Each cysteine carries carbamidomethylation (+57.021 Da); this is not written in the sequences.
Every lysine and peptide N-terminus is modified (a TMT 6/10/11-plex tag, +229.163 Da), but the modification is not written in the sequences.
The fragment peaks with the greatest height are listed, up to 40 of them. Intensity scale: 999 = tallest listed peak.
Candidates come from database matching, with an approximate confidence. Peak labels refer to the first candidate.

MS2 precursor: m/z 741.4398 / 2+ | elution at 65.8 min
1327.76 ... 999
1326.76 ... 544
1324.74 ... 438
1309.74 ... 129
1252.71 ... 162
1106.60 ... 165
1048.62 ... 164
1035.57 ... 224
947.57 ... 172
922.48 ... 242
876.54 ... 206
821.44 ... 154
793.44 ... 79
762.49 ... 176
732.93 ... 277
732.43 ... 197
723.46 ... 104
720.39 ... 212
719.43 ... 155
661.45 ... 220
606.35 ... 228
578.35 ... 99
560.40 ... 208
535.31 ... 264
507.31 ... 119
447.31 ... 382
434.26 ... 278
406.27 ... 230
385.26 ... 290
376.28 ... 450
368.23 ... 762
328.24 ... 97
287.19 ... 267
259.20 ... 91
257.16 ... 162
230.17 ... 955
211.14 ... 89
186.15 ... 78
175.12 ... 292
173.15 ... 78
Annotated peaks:
y1	376.28
y2	447.31
y3	560.40
y4	661.45
y5	762.49
y6	876.54
y7	947.57
y8	1048.62
b1	287.19
b2	434.26
b3	535.31
b4	606.35
b5	720.39
b6	821.44
b7	922.48
b8	1035.57
b9	1106.60
a1	259.20
a2	406.27
a3	507.31
a4	578.35
a6	793.44
precursor-H2O++	732.43
precursor-NH3++	732.93
cleaved tag	230.17
Matches: {"GFTANTTLAK": "99%"}
Modifications: only the fixed ones
Error: -0.3 ppm
Share of listed intensity explained: 58%
Bonds covered: 9 of 9
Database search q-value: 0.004
Taxon: Synechococcus elongatus
Precursor neutral mass: 1480.865 Da
Order taken from the database: none

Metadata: Sample species: Synechococcus elongatus PCC 7942 = FACHB-805. Recorded for this sample: strain: PCC 7942; time: dusk; extract: soluble supernatant fraction. Proteins were subjected to digestion with trypsin. Note that the data were acquired on Orbitrap Fusion Lumos with HCD fragmentation.